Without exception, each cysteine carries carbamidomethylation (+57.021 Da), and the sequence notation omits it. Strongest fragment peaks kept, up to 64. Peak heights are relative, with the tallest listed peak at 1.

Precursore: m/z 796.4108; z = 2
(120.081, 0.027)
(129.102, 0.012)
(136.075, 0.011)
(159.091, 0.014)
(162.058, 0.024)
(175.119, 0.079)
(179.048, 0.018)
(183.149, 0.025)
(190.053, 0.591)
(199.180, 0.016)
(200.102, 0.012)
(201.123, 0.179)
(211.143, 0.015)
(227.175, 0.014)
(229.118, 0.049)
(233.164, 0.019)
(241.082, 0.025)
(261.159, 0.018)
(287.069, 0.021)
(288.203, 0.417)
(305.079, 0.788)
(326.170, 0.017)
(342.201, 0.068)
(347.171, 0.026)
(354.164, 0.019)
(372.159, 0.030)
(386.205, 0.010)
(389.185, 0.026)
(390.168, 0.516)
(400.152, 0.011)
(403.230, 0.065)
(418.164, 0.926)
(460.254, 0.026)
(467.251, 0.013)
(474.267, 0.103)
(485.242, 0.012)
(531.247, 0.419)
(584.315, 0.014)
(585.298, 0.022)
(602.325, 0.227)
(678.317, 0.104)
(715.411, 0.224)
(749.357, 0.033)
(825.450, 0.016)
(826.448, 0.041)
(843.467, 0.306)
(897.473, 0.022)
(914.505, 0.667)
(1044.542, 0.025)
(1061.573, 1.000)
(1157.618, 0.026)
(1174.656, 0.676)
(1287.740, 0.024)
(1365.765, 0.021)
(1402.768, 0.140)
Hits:
1) [Acetyl]-M[Oxidation]DILFAQIQADLR - 0.99
PTMs: acetylation on the N-terminus and oxidation on M1
Calculated monoisotopic mass: 1590.8076 Da
Share of listed intensity explained: 97%
Bonds covered: 12 of 12
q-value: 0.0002
Observed mass: 1590.807 Da
Residues the ladder does not order: none
Peak identities: 120.081 Imm-F, 162.058 a1, 175.119 y1, 190.053 b1, 199.180 int. IL-CO, 200.102 int. AQ, 201.123 int. DI-CO, 227.175 int. IL, 229.118 int. DI, 233.164 int. LF-CO, 241.082 b2-CH4SO, 261.159 int. LF, 287.069 b2-H2O, 288.203 y2, 305.079 b2, 342.201 int. DIL, 347.171 int. FAQ, 354.164 b3-CH4SO, 386.205 y3-NH3, 390.168 a3, 400.152 b3-H2O, 403.230 y3, 418.164 b3, 460.254 int. LFAQ, 467.251 b4-CH4SO, 474.267 y4, 531.247 b4, 584.315 y5-H2O, 585.298 y5-NH3, 602.325 y5, 678.317 b5, 715.411 y6, 749.357 b6, 825.450 y7-H2O, 826.448 y7-NH3, 843.467 y7, 897.473 y8-NH3, 914.505 y8, 1044.542 y9-NH3, 1061.573 y9, 1174.656 y10, 1287.740 y11, 1402.768 y12

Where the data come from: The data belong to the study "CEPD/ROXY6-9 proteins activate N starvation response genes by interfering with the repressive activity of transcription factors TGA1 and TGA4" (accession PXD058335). The biological material was derived from Arabidopsis thaliana. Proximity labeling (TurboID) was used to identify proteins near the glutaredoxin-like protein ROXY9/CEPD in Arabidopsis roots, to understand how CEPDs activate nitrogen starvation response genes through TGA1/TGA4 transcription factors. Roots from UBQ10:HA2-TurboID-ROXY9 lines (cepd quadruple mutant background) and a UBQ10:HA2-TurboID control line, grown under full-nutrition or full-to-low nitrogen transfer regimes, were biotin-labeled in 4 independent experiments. Conditions of this sample: strain: Col-0; material: root; treatment: biotin 150 µM, 1 h; extract: streptavidin pull-down of biotinylated proteins. Peptides were generated by digestion with trypsin. The experiment used Q Exactive HF as its mass spectrometer. The software merged each recognised isotope cluster into one peak at charge 1.